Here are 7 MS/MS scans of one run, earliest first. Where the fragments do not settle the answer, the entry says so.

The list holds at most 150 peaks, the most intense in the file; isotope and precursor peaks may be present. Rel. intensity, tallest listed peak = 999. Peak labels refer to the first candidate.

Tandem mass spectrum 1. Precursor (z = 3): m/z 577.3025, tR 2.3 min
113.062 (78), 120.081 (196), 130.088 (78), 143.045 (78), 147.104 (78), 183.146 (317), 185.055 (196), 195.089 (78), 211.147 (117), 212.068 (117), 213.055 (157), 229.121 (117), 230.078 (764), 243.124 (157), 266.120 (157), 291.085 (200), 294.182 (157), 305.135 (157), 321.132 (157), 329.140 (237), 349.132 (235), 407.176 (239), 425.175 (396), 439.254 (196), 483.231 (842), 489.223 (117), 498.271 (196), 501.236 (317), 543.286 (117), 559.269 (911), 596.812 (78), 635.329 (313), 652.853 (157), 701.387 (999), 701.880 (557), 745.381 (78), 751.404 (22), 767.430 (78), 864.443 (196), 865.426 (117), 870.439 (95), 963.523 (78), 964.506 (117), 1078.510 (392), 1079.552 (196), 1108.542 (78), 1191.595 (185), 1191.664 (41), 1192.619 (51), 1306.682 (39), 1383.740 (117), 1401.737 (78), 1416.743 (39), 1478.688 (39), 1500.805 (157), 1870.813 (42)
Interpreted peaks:
y2 294.182
y4 498.271
y5 635.329
y7 864.443
y8 963.523
y9 1078.510
y10 1191.595
y11^2+ 652.853
y12 1401.737
y12^2+ 701.387
y13 1500.805
b2 230.078
b3 329.140
y1-NH3 130.088
y12-H2O 1383.740
b2-H2O 212.068
int PLID 439.254
int HGFF 489.223
imm F 120.081
Suggested sequence: DNVPLIDVTQHGFFK (confidence 99%)
PTMs: none
Error: +1.2 ppm
Residues the ladder does not order: D1-N2, T9-Q10, G12-F13, F14-K15

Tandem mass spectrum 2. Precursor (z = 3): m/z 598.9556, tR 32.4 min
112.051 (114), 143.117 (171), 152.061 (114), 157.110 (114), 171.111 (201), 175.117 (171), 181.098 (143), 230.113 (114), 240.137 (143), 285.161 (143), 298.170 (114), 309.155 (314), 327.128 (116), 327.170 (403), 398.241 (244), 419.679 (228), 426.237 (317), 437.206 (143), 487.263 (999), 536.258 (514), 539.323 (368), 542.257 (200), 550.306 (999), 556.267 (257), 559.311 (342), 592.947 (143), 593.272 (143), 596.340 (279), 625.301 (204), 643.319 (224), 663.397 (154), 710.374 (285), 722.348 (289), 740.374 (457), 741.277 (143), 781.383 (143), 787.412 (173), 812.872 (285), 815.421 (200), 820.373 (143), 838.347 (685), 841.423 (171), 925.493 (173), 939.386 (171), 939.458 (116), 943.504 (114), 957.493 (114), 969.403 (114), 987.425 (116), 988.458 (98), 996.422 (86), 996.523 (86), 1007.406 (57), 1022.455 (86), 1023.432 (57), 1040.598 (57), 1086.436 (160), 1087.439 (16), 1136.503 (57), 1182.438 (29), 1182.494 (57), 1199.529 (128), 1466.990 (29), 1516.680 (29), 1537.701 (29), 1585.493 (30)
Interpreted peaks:
y1 175.117
y4 487.263
y7 838.347
y7^2+ 419.679
y8 939.386
y9 1086.436
y10 1199.529
y14^2+ 812.872
b2 171.111
b6 596.340
b9 957.493
y1-H2O 157.110
y6-H3PO4 643.319
y7-H3PO4 740.374
y8-H3PO4 841.423
y9-H3PO4 988.458
y10-NH3 1182.494
b14-NH3 1516.680
a2 143.117
prec-H2O^3+ 592.947
prec-NH3^3+ 593.272
int PTQV 426.237
int PTQVL 539.323
y9 isotope 1087.439
Suggested sequence: VAPTQVLM[Oxidation]TPSS[Phospho]PQSR (confidence 85%); VAPTQVLM[Oxidation]TPS[Phospho]SPQSR (confidence 15%)
Positional isomers that this scan does not fully resolve.
PTMs: oxidation on M8 and phosphorylation on S12
Error: +3.7 ppm
Residues the ladder does not order: V1-A2, P3-V6, P10-S12, P13-S15

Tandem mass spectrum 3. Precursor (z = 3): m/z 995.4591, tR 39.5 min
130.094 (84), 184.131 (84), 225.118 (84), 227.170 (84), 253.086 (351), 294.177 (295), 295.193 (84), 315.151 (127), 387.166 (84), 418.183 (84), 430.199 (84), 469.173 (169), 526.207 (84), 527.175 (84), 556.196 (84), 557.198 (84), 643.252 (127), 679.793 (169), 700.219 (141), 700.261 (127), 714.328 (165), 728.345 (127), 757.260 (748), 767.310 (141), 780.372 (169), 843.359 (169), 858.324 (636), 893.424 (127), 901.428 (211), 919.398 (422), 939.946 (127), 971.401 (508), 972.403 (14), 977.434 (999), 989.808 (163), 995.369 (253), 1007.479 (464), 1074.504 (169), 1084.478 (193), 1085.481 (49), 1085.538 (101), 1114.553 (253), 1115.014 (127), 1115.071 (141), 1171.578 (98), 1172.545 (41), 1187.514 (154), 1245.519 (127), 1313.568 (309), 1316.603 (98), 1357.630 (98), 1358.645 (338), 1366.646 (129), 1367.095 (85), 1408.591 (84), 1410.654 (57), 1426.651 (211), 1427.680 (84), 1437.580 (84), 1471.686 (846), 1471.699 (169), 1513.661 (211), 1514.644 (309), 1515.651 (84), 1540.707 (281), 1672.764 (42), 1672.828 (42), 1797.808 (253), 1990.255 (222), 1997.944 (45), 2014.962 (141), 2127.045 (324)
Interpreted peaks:
y2 253.086
y5 556.196
y8 757.260
y9 858.324
y10 971.401
y11 1084.478
y13 1313.568
y14 1426.651
y15 1513.661
y18 1797.808
b11 1187.514
b13^2+ 679.793
b14 1471.686
b17^2+ 893.424
b19^2+ 1007.479
b20 2127.045
b21^2+ 1114.553
b23^2+ 1171.578
b27^2+ 1366.646
b6-H2O 557.198
b15-H2O 1540.707
b27-H2O^2+ 1357.630
int RDD 387.166
y10 isotope 972.403
y11 isotope 1085.481
Suggested sequence: DAGPSM[Oxidation]IRDDIGNISINDILTGGSDSTSM[Oxidation] (confidence 90%)
PTMs: oxidation on M6 and oxidation on M29
Error: +5.6 ppm
Residues the ladder does not order: D1-I11, G12-N13, D25-T27, S28-M29

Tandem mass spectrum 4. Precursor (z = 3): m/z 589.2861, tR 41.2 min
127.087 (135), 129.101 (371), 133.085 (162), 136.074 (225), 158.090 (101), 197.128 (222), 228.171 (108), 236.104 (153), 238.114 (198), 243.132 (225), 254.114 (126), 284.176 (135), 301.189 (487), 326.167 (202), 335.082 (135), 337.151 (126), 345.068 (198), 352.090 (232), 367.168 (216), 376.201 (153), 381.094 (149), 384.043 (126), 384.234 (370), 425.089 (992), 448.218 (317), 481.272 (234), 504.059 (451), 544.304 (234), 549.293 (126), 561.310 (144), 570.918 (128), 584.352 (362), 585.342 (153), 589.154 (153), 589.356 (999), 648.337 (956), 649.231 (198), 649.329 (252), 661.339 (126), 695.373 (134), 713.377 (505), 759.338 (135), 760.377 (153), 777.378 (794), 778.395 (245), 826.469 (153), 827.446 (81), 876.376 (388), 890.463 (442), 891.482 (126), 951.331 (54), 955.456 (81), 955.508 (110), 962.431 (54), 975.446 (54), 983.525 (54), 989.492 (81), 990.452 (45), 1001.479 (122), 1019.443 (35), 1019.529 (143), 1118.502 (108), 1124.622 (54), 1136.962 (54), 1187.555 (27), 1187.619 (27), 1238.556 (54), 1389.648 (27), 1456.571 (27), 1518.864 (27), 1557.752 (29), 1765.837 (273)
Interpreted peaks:
y3 301.189
y4 448.218
y5 561.310
y6 648.337
y7 777.378
y8 890.463
y11 1187.619
b2 228.171
b8 876.376
b10 1118.502
y1-H2O 129.101
y7-CH4SO 713.377
y8-CH4SO 826.469
y9-CH4SO 955.508
y9-H2O 1001.479
b5-H3PO4 481.272
b8-H3PO4 778.395
b9-H3PO4 891.482
b11-H2O 1187.555
prec 1765.837
int PSS[Phospho] 352.090
Suggested sequence: VKPSS[Phospho]PAELESLM[Oxidation]GPK (confidence 60%); VKPS[Phospho]SPAELESLM[Oxidation]GPK (confidence 40%)
Positional isomers that this scan does not fully resolve.

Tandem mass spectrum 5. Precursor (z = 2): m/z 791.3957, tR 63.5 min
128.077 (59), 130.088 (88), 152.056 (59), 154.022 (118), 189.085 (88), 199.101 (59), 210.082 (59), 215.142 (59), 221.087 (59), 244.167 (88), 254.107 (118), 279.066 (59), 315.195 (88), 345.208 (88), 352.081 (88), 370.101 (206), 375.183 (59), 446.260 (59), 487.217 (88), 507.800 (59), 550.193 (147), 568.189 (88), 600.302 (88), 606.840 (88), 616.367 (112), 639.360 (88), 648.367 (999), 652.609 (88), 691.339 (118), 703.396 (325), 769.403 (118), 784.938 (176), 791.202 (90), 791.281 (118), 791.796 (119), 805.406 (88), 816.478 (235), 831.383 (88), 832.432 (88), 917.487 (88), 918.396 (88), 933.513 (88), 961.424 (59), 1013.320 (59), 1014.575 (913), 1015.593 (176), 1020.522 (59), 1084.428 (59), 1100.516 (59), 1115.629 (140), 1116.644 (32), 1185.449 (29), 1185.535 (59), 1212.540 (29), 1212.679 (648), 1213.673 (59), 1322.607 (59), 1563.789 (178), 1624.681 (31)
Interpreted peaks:
y2 244.167
y3 345.208
y4 446.260
y6 616.367
y7 703.396
y8 816.478
y10 1014.575
y10^2+ 507.800
y11 1115.629
y12 1212.679
y12^2+ 606.840
b2 189.085
b3 370.101
b5 568.189
y1-NH3 130.088
y13-H3PO4^2+ 648.367
b5-H2O 550.193
y12 isotope 1213.673
Suggested sequence: STT[Phospho]PTPTLSGLTTPK (confidence 85%); S[Phospho]TTPTPTLSGLTTPK (confidence 10%)
Positional isomers that this scan does not fully resolve.
PTMs: phosphorylation on T3
Error: +4.4 ppm
Residues the ladder does not order: S1-T2, P6-T7, G10-L11, P14-K15

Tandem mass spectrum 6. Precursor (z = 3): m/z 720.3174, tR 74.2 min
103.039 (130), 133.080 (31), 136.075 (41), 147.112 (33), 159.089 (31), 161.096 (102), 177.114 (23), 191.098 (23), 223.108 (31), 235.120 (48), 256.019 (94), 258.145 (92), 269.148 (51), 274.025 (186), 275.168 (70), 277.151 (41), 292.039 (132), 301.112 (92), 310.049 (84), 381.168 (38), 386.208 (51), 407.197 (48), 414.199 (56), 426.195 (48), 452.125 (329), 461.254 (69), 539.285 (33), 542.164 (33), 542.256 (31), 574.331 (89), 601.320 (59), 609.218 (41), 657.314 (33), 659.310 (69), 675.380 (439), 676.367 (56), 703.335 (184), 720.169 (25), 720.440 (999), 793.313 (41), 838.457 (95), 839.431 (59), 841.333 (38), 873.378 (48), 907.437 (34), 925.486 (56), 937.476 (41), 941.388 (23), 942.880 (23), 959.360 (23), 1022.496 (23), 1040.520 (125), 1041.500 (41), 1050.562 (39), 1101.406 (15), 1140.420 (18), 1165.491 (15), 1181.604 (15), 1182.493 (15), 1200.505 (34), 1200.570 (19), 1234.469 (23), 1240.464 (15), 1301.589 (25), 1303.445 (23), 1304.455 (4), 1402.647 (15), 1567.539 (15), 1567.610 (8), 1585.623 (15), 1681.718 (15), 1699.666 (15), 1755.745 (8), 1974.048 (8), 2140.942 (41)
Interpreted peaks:
y1 147.112
y2 275.168
y3 461.254
y4 574.331
y5 675.380
y6 838.457
y7 925.486
y8 1040.520
y10 1301.589
y11 1402.647
y15^2+ 873.378
b4 301.112
b5 414.199
b13 1234.469
b16 1585.623
y2-NH3 258.145
y8-H2O 1022.496
b10-NH3 841.333
b11-H2O 941.388
b12-H2O 1101.406
b16-H2O 1567.610
imm Y 136.075
imm W 159.089
Suggested sequence: GGADLGNGDTTC[Carbamidomethyl]DSYTLWQK (confidence 99%)
PTMs: carbamidomethylation on C12
Error: +1.4 ppm
Residues the ladder does not order: G1-D4, G6-D9, T11-C12

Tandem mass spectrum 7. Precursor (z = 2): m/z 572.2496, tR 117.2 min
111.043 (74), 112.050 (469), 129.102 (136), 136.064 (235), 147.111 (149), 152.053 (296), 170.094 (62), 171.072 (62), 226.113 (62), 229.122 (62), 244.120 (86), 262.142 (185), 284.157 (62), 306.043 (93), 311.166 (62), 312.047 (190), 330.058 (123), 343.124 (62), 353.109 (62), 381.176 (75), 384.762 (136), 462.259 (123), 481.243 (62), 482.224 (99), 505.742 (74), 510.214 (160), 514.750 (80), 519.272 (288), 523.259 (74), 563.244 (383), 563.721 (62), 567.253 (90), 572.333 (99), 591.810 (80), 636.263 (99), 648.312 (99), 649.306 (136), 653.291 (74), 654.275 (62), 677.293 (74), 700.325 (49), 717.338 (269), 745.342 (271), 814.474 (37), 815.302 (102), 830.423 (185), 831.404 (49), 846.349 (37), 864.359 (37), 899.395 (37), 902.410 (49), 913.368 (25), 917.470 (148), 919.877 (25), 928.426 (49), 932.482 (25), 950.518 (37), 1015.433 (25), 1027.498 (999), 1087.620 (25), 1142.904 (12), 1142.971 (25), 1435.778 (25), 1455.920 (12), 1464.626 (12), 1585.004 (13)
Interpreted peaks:
y1 147.111
y2 262.142
y4 462.259
y5 519.272
y6 648.312
y7 815.302
y9 1015.433
y1-H2O 129.102
y7-H3PO4 717.338
y8-H3PO4 830.423
y9-H3PO4 917.470
b3-H2O 311.166
b8-H2O 864.359
b9-H3PO4 899.395
prec-H3PO4^2+ 523.259
prec-H2O^2+ 563.244
Suggested sequence: QSLS[Phospho]EGSLDK (confidence 98%)
PTMs: phosphorylation on S4
Error: -0.9 ppm
Residues the ladder does not order: S2-L3, S7-L8

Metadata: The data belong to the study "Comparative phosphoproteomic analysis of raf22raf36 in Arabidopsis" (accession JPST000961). Biological source: Arabidopsis thaliana. For digestion, trypsin was used. Analysis was carried out on TripleTOF 5600.